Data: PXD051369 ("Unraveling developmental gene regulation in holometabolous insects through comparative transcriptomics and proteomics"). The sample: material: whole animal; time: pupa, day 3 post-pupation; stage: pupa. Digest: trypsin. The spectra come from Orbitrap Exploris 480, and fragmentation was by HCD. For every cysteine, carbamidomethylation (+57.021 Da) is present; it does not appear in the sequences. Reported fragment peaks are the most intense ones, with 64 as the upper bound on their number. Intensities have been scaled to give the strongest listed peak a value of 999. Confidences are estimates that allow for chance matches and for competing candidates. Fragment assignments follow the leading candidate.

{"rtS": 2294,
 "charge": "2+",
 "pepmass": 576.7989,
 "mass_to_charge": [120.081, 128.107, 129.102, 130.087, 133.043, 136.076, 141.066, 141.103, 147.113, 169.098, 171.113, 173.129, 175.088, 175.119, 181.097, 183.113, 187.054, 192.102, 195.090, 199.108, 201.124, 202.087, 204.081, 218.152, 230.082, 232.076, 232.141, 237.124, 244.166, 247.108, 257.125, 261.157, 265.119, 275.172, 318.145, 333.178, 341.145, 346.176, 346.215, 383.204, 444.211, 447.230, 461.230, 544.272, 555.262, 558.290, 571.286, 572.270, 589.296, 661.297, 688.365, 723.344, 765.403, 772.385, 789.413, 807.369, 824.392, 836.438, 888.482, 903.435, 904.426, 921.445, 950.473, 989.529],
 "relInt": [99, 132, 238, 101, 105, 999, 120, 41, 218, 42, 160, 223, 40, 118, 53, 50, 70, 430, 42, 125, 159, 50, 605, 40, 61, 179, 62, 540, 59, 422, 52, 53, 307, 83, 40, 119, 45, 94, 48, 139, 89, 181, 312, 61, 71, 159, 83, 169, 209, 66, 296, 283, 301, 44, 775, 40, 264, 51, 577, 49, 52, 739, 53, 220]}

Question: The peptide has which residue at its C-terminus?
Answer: Residue: lysine (K).

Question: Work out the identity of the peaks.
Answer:
mz,ion
129.102,y1-H2O
130.087,y1-NH3
136.076,immonium Y
147.113,y1
173.129,int TV-CO
183.113,int TV-H2O
201.124,int TV
237.124,a2
247.108,b2-H2O
257.125,int QQ
265.119,b2
333.178,y3
346.176,b3-H2O
444.211,y4-NH3
447.230,b4-H2O
571.286,y5-H2O
572.270,y5-NH3
589.296,y5
688.365,y6
772.385,y7-NH3
789.413,y7
888.482,y8
989.529,y9

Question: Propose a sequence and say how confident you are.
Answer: YTVTVQQGEK (99%)
Probably mixed in: YGPAPLAHDGR (2+), giving y1 175.119, y2 232.141, b3 318.145, y5 555.262, y7 765.403, y8 836.438